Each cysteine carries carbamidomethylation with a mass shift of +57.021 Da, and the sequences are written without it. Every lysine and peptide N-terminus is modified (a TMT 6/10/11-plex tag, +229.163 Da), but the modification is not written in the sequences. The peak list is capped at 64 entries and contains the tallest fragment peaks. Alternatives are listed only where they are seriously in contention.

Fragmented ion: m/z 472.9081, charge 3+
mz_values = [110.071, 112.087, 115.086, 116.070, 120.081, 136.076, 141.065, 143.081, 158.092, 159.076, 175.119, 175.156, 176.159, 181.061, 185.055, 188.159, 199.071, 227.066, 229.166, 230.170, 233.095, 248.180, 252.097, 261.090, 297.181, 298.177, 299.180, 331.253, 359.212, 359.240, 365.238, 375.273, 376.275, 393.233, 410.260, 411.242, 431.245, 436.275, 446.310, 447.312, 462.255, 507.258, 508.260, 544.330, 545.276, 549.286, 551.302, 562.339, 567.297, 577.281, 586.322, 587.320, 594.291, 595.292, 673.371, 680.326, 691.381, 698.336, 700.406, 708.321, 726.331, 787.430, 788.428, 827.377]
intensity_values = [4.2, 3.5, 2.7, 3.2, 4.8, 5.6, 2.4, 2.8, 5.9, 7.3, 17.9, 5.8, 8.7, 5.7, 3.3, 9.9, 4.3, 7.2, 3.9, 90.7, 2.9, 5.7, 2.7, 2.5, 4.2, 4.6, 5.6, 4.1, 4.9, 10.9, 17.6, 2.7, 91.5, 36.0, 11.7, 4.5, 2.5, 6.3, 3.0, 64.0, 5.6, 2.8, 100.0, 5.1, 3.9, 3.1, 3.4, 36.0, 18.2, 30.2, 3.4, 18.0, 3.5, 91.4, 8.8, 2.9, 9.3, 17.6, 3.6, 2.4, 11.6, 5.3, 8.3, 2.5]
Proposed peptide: YN[Deamidated]SMEDAK
Assignment confidence: 0.99
Modified residues: deamidation on N2
Calculated monoisotopic mass: 1415.7008 Da
Precursor mass error: +1.2 ppm
Intensity explained: 73%
Backbone bonds with an ion: 7 of 7
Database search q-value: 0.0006
Residues the ladder does not order: none
Annotated peaks:
136.08,immonium Y
230.17,tag ion
233.10,int ME-CO
261.09,int ME
365.24,a1
376.28,y1
393.23,b1
447.31,y2
508.26,b2
544.33,y3-H2O
562.34,y3
567.30,a3
577.28,b3-H2O
595.29,b3
673.37,y4-H2O
691.38,y4
698.34,a4
708.32,b4-H2O
726.33,b4

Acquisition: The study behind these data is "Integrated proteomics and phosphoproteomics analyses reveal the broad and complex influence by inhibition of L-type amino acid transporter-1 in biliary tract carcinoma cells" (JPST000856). Sampled organism(s): Homo sapiens. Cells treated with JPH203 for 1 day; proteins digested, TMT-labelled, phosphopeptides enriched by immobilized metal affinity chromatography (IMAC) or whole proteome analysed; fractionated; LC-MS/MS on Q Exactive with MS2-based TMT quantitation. Recorded for this sample: strain: KKU-100; material: biliary tract cancer cells; extract: whole proteome. Digestion protease: trypsin. Spectra from Q Exactive.